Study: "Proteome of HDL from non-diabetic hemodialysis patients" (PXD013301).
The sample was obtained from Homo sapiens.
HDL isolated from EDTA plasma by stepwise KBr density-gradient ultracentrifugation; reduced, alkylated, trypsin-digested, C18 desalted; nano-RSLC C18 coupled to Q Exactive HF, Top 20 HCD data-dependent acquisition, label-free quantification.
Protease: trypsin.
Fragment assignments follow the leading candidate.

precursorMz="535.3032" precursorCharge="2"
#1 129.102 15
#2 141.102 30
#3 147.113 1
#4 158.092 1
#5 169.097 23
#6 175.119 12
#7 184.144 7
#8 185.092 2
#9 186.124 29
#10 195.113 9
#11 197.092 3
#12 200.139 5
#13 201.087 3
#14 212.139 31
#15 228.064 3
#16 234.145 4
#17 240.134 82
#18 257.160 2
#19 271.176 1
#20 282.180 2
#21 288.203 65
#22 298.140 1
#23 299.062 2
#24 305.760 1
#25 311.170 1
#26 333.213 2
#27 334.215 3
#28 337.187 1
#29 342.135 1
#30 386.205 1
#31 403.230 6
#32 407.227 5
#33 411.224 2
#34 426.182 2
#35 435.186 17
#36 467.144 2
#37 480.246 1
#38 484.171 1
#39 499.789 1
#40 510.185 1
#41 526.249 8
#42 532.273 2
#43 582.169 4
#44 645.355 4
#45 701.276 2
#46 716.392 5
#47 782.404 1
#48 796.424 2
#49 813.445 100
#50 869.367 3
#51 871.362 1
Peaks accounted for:
m/z 141.10: internal-PA-28
m/z 158.09: y_1-17
m/z 169.10: internal-PA
m/z 175.12: y_1
m/z 240.13: b_2-17
m/z 257.16: b_2
m/z 271.18: y_2-17
m/z 282.18: internal-PAL
m/z 288.20: y_2
m/z 337.19: b_3-17
m/z 386.21: y_3-17
m/z 403.23: y_3
m/z 407.23: y_7^2
m/z 411.22: internal-PALE
m/z 499.79: y_8^2
m/z 526.25: internal-PALED
m/z 532.27: y_4
m/z 645.36: y_5
m/z 716.39: y_6
m/z 782.40: b_7
m/z 796.42: y_7-17
m/z 813.45: y_7
Leading candidate: AK(cam)PALEDLR
Chance of being right: 0.65
Alternative assignments: (cam)-AKPALEDLR (confidence 0.25)
Protein: Apolipoprotein A-I (APOA1, P02647)